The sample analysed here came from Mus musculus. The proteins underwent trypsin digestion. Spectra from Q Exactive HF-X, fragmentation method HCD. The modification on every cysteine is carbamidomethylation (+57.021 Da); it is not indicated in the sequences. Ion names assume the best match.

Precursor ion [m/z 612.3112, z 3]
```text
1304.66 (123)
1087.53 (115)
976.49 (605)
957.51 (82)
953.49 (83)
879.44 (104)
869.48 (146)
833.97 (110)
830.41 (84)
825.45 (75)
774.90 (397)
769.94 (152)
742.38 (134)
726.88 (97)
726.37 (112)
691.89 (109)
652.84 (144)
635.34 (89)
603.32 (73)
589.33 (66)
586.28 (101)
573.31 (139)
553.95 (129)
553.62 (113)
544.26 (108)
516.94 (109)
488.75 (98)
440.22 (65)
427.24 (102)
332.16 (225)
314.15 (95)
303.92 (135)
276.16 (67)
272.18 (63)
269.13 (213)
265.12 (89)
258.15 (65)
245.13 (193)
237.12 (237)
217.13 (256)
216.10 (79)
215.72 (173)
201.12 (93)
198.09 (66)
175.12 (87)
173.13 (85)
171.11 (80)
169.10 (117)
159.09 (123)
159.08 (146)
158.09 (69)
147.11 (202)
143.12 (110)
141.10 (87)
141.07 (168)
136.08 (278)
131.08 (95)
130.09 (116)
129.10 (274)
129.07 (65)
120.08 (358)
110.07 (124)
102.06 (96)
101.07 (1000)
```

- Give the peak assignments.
  101.07	imm(Q)
102.06	imm(E)
110.07	imm(H)
120.08	imm(F)
129.10	y1-18
130.09	y1-17
131.08	a2
136.08	imm(Y)
141.07	b2-18
147.11	y1
159.08	b2
173.13	SI-28 internal
198.09	SQ-18 internal
201.12	SI internal
216.10	SQ internal
217.13	PF-28 internal
245.13	PF internal
258.15	y2-18
269.13	b3-18
276.16	y2
314.15	PFS-18 internal
332.16	PFS internal
440.22	y7^2
488.75	y8^2
516.94	y13^3
544.26	y9-17^2
573.31	PFSIQ internal
586.28	y4
652.84	y11^2
726.37	y12^2
742.38	y6
774.90	y13^2
830.41	y14-17^2
879.44	y7
976.49	y8
1087.53	y9-17
1304.66	y11

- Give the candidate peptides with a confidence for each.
  1) ASQPFSIQPHGVFYEK [0.99]